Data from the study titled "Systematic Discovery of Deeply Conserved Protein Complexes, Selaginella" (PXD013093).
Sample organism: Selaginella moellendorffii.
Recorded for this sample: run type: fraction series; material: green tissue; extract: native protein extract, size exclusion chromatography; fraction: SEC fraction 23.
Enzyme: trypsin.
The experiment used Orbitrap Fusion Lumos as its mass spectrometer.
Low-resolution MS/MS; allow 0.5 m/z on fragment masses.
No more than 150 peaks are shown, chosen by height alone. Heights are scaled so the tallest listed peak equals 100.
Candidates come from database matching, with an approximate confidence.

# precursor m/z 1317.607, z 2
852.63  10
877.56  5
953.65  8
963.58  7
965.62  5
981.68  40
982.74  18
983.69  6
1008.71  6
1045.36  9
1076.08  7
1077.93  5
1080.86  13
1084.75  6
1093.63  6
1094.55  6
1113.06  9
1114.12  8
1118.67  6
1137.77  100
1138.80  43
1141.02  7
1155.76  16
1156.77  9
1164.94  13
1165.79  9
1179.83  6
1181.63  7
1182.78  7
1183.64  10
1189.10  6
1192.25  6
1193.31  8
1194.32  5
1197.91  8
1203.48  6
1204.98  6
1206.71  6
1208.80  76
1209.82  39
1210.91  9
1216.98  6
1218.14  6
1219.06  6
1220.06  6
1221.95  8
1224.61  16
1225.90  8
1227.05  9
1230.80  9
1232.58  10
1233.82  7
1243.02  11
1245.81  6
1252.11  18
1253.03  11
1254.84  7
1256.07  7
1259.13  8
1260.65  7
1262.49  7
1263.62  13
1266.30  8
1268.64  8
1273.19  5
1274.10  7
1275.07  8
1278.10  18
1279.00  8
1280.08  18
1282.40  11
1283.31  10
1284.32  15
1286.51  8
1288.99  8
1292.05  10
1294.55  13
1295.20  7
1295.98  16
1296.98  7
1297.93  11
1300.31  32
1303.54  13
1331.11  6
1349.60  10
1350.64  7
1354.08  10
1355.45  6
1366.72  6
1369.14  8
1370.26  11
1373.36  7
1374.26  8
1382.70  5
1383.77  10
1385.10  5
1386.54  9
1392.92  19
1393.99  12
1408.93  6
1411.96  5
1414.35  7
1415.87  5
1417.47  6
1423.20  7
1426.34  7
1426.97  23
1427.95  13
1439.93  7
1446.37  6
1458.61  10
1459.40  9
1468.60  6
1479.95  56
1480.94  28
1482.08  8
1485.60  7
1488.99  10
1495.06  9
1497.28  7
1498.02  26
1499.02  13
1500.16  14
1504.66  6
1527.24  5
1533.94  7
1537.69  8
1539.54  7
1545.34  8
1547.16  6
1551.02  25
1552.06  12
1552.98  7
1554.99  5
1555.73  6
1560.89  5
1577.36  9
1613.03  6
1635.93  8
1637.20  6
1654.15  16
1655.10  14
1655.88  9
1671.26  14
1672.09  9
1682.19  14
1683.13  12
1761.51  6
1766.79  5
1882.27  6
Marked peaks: 852.63 -> y8, 981.68 -> y9, 1080.86 -> y10, 1137.77 -> y11, 1208.80 -> y12, 1392.92 -> y14, 1479.95 -> y15, 1551.02 -> y16, 953.65 -> b8, 1084.75 -> b9, 1155.76 -> b10, 1426.97 -> b13, 1498.02 -> b14, 1554.99 -> b15, 1654.15 -> b16, 1533.94 -> y16-17, 1408.93 -> b13-18, 1635.93 -> b16-18, 982.74 -> y9 isotope, 1138.80 -> y11 isotope, 1156.77 -> b10 isotope, 1209.82 -> y12 isotope, 1393.99 -> y14 isotope, 1427.95 -> b13 isotope, 1480.94 -> y15 isotope, 1499.02 -> b14 isotope, 1552.06 -> y16 isotope, 1655.10 -> b16 isotope
Sequence: FLSEFEAEMASALAGVEAEMESGTK
Confidence: probable
PTMs: none | Chemical formula: C113H176N26O42S2 | Theoretical neutral mass: 2633.1877 Da | Explained intensity: 39% | Bond coverage: 9 of 24 | Observed mass: 2633.199 Da